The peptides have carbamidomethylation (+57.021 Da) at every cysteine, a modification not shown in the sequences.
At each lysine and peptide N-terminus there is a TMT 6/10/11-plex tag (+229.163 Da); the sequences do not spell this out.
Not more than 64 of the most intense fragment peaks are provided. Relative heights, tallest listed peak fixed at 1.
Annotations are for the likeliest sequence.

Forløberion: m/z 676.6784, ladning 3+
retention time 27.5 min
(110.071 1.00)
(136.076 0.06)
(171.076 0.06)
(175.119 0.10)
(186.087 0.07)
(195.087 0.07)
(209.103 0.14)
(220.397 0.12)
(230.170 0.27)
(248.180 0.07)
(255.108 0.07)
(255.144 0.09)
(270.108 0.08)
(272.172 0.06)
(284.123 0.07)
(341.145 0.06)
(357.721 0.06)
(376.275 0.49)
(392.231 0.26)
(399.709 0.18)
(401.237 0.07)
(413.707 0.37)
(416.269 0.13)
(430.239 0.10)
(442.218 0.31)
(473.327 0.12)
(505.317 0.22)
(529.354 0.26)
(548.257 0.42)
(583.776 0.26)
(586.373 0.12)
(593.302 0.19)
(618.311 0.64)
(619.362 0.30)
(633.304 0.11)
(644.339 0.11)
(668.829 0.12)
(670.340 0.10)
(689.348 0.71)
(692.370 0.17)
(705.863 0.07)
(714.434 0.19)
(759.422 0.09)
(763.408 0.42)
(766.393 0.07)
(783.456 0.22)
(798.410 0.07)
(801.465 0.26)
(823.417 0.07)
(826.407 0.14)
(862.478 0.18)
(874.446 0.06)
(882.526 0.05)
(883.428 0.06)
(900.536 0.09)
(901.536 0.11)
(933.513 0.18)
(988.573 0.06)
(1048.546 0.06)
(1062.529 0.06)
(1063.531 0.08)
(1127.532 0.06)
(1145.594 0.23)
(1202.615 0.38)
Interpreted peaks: 175.12: y1+ +R, 272.17: y2+ +P, 430.24: y4+ +AS, 593.30: y5+ +Y, 692.37: y6+ +V, 763.41: y7+ +A, 862.48: y8+ +V, 933.51: y9+ +A, 1048.55: y10+ +D, 1145.59: y11+ +P, 1202.62: y12+ +G, 670.34: y13++ +H, 705.86: y14++ +A, 618.31: b4+, 689.35: b5+ +A, 826.41: b6+ +H, 413.71: b6++, 883.43: b7+ +G, 442.22: b7++, 548.26: b9++ +PD, 583.78: b10++ +A, 633.30: b11++ +V, 668.83: b12++ +A, 255.14: y2-NH3+, 798.41: a6+, 195.09: internal-HG, 209.10: internal-AH, 270.11: internal-GPD, 284.12: internal-PDA, 341.15: internal-GPDA, 110.07: immonium H, 136.08: immonium Y, 230.17: whole tag
Ranked matches:
#1 AAMDAHGPDAVAVYASPR, probability 0.99
Mods: only the fixed ones
Chemical formula: C85[13C]4H139N24[15N]O27S
Theoretical neutral mass: 2027.0097 Da
Backbone bonds with an ion: 13 of 17
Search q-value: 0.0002
From protein: NADH-quinone oxidoreductase (nuoG, A0ABX6NFY8)
Taxon: Oceanidesulfovibrio marinus
Observed mass: 2027.013 Da

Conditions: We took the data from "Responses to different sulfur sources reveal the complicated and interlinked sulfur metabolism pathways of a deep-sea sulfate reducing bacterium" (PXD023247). The sample analysed here came from Oceanidesulfovibrio marinus. Sample details: run type: fraction series; strain: CS1; material: cells. enzyme=trypsin. MS2 spectra: HCD, acquired on Q Exactive Plus.